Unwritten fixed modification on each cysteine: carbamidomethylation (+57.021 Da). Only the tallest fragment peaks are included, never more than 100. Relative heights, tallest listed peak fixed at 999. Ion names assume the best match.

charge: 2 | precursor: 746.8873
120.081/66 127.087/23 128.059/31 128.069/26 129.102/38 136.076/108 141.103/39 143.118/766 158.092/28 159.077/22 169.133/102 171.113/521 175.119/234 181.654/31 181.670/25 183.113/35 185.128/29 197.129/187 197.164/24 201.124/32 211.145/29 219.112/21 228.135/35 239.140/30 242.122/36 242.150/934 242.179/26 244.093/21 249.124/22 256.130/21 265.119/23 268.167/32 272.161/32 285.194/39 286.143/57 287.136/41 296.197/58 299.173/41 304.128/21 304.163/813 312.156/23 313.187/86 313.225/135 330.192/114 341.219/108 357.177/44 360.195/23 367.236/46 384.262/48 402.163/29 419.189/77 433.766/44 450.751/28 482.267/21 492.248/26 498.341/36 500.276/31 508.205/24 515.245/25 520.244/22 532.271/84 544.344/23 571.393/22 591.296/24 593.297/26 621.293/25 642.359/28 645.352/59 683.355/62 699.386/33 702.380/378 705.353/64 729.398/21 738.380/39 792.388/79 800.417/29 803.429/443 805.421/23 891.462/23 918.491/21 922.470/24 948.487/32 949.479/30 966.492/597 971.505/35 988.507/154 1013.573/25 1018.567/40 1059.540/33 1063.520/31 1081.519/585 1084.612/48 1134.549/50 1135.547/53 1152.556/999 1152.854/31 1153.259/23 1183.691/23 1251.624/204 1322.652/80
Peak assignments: 175.12: y1 +R | 304.16: y2 +E | 419.19: y3 +D | 532.27: y4 +L | 645.35: y5 +L | 702.38: y6 +G | 803.43: y7 +T | 966.49: y8 +Y | 1081.52: y9 +D | 1152.56: y10 +A | 1251.62: y11 +V | 1322.65: y12 +A | 171.11: b2 +GL | 242.15: b3 +A | 341.22: b4 +V | 158.09: y1-17 | 287.14: y2-17 | 402.16: y3-17 | 515.25: y4-17 | 948.49: y8-18 | 1134.55: y10-18 | 143.12: a2 | 313.23: a4 | 738.38: parent-17^2 | 159.08: internal TG | 185.13: internal LA | 265.12: internal YT | 272.16: internal TGL | 357.18: internal AVAD | 136.08: Imm-Y | 1135.55: y10-18 iso1
Best match: GLAVADYTGLLDER 0.99
Formula: C65H105N17O23
Bonds covered: 12 of 13
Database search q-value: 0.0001
Protein: Methionine synthase (metH, O33259)
Location: 929-942
Observed mass: 1491.760 Da
Residues whose order the peaks leave open: G1-L2

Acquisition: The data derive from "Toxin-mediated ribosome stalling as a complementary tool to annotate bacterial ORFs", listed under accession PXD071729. Sample source (organism): Mycobacterium tuberculosis H37Rv. The digest was prepared with trypsin. Run on Orbitrap Eclipse.